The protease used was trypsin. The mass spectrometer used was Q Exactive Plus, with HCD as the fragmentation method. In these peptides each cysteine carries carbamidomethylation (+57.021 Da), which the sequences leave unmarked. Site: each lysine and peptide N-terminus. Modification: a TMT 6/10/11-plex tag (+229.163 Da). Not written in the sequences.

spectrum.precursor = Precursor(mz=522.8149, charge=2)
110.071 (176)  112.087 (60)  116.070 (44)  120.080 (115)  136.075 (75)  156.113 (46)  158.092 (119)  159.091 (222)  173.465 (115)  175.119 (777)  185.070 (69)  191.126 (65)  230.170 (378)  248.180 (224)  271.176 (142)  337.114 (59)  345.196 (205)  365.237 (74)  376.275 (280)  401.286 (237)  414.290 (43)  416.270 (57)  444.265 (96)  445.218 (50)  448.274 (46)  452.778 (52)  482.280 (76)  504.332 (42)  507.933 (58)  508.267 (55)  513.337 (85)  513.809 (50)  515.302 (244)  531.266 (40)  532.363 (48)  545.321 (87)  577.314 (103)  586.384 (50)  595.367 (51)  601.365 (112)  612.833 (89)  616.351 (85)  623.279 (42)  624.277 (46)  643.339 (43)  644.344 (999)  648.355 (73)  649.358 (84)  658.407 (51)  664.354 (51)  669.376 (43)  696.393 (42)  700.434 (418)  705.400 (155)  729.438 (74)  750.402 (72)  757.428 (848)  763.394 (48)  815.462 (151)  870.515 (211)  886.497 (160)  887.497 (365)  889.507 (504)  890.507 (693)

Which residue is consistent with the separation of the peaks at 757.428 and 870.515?
Between the peaks lies a gap of 113.087, matching leucine or isoleucine (L/I), for which the residue mass is 113.084.

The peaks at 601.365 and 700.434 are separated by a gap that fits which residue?
gap=99.069; residue=valine (V); residue mass=99.068

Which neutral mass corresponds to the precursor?
1043.615 Da, found by subtracting 1.00728 from the m/z and multiplying the difference by 2.

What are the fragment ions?
175.119 = y1, 401.286 = y3, 601.365 = y5, 700.434 = y6, 345.196 = b1, 444.265 = b2, 515.302 = b3, 644.344 = b4, 757.428 = b5, 870.515 = b6, 158.092 = y1-NH3, 271.176 = y2-NH3, 416.270 = a2, 616.351 = a4, 729.438 = a5, 513.809 = p-H2O^2, 112.087 = R-NH3 immonium, 230.170 = cleaved tag

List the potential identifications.
DVAELLR
Match confidence: 99%

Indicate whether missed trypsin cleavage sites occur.
None present.

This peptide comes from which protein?
VPS9 domain-containing protein (CTHT_0070730, G0SFG5, Chaetomium thermophilum), residues 810 to 816.

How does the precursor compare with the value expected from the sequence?
Computed m/z 522.8162, giving -2.4 ppm error.